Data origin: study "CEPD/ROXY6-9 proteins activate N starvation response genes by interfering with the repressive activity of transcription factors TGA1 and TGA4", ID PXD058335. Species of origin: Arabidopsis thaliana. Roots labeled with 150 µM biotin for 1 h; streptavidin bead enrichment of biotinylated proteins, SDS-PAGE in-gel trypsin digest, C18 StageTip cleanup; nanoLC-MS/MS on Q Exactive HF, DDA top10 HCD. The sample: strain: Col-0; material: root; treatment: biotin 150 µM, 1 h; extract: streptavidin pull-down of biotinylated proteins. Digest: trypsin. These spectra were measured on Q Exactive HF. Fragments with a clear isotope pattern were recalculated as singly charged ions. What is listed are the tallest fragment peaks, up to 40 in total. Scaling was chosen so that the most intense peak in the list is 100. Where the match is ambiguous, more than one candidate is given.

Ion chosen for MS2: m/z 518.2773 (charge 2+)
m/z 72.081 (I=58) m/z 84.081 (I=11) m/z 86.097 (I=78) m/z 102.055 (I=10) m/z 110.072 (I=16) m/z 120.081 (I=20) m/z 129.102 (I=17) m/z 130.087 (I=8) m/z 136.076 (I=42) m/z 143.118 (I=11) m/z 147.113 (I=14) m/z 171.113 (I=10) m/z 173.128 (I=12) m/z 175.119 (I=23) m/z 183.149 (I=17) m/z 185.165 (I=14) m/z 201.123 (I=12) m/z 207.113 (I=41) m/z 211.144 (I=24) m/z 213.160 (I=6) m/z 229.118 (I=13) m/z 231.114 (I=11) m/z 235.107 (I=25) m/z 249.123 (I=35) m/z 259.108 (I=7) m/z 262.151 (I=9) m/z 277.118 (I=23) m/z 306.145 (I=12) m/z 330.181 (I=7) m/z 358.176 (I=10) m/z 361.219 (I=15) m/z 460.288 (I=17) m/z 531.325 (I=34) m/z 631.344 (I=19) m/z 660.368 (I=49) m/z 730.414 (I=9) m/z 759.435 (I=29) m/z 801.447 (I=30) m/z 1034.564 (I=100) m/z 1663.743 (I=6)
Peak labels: 72.081: imm V; 102.055: a1; 120.081: imm F; 175.119: y1; 249.123: a2; 259.108: b2-H2O; 262.151: y2; 277.118: b2; 358.176: b3-H2O; 361.219: y3; 460.288: y4; 531.325: y5; 660.368: y6; 759.435: y7
Proposed peptide: EFVEAVVSR [0.99]
PTMs: none; Theoretical neutral mass: 1034.5397 Da; Matched intensity: 38%; Bonds covered: 7 of 8; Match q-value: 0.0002; From protein: Tropinone reductase homolog At5g06060 (At5g06060, Q9LHT0); Taxon: Arabidopsis thaliana